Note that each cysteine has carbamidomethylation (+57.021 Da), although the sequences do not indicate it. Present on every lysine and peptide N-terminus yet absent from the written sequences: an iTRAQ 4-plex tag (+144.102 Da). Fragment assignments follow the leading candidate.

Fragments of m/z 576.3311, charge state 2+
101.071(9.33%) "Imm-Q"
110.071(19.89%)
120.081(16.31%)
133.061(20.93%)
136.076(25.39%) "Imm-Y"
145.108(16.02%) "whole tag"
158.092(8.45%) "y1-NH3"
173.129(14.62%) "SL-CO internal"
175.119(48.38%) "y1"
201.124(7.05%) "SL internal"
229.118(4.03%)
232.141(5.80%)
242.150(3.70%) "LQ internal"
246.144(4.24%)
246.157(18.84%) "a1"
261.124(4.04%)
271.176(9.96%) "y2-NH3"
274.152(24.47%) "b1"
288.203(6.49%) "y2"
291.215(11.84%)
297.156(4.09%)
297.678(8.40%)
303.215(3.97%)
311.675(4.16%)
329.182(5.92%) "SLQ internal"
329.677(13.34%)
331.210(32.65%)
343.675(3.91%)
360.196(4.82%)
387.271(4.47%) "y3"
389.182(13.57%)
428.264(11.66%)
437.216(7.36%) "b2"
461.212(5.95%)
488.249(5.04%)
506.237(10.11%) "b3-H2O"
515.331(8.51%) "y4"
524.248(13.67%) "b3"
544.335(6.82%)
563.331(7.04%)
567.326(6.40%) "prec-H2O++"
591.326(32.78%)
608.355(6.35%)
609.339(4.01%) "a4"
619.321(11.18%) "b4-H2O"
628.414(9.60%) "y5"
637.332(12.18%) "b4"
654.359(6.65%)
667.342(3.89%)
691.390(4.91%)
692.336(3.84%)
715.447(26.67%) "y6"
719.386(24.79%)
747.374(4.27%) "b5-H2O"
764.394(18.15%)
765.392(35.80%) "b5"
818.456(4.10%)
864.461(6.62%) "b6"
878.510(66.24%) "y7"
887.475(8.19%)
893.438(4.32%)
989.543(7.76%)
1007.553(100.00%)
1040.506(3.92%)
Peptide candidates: {"EYSLQVLR": "very high"}
Modifications: only the fixed ones
Elemental formula: C49[13C]3H86N13[15N]O15
Monoisotopic mass: 1150.6468 Da
Precursor mass error: +0.7 ppm
Matched intensity: 49%
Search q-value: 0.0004
Protein's organism: Mus musculus
Residues the ladder does not order: none

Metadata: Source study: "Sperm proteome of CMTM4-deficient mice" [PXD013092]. Sample source (organism): Mus musculus. Sample details: material: sperm; itraq mix: Cmtm4 knockout and wild type. Proteins were digested with trypsin. The peptides were measured on Q Exactive.